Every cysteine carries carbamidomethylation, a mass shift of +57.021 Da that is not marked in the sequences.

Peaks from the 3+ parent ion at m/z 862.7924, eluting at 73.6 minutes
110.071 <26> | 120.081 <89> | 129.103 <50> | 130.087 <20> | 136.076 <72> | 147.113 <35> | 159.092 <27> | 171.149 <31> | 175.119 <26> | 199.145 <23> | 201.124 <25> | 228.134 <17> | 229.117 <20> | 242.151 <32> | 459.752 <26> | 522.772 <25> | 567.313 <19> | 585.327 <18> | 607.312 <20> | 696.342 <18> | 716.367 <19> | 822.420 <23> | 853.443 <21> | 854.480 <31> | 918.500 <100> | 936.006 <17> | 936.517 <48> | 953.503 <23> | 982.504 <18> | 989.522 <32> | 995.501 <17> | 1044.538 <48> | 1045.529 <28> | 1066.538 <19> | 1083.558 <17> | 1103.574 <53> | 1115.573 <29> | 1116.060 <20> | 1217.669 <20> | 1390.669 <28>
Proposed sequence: VVDASIMPSIVSGNLNAPTIM(+15.99)IAEK
P(correct): 90%
PTMs: oxidation on M21 | Theoretical neutral mass: 2585.3445 Da | Backbone bonds with an ion: 7 of 24 | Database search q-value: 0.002
Marked peaks: [(129.10, "y1-18"), (130.09, "y1-17"), (147.11, "y1"), (171.15, "a2"), (199.15, "b2"), (459.75, "y8^2"), (567.31, "b6-18"), (585.33, "b6"), (607.31, "y5"), (716.37, "b7"), (918.50, "y8"), (936.01, "y18^2"), (1103.57, "y10")]

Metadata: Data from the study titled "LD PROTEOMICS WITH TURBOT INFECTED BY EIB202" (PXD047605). The sample derives from Scophthalmus maximus. Recorded for this sample: material: liver lipid droplets; time: 48 hours post-injection; treatment: PBS injection (control). Protease for the digest: trypsin. Mass spectrometer Q Exactive HF, fragmentation HCD.